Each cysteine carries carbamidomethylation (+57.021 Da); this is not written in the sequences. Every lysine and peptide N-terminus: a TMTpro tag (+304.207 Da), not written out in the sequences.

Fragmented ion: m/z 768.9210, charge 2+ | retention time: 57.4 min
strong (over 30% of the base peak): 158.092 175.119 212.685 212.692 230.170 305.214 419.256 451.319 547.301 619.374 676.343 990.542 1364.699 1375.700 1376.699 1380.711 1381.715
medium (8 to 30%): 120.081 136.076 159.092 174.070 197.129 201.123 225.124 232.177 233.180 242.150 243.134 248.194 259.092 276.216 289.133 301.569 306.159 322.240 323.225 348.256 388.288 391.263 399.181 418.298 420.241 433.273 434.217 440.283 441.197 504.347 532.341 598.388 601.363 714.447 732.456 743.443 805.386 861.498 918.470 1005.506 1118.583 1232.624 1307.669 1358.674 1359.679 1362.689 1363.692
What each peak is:
| m/z | ion |
|---|---|
| 175.12 | y1+ |
| 306.16 | y2+ |
| 434.22 | y3+ |
| 547.30 | y4+ |
| 676.34 | y5+ |
| 805.39 | y6+ |
| 918.47 | y7+ |
| 1005.51 | y8+ |
| 1118.58 | y9+ |
| 419.26 | b1+ |
| 532.34 | b2+ |
| 619.37 | b3+ |
| 732.46 | b4+ |
| 861.50 | b5+ |
| 990.54 | b6+ |
| 158.09 | y1-NH3+ |
| 289.13 | y2-NH3+ |
| 601.36 | b3-H2O+ |
| 714.45 | b4-H2O+ |
| 391.26 | a1+ |
| 504.35 | a2+ |
| 305.21 | whole tag |
Suggested sequence: NLSLEELQMR
Posterior probability: 99%
Alternatives: none close
Modified residues: only the fixed ones | Mass error: -1.8 ppm | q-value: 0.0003 | Protein match: Serine/threonine-protein kinase 3 (Stk3, O54748) | Protein positions: 442-451 | Species: Rattus norvegicus | Observed mass: 1535.827 Da | Residues whose order the peaks leave open: none

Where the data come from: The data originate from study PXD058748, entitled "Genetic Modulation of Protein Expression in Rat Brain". Organism: Rattus norvegicus. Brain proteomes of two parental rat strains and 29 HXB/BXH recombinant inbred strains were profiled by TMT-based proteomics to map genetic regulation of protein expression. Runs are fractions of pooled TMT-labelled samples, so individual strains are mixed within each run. Sample conditions: material: whole brain. Digestion protease: trypsin. The fragmentation method was HCD, and the measurements were made on Orbitrap Fusion.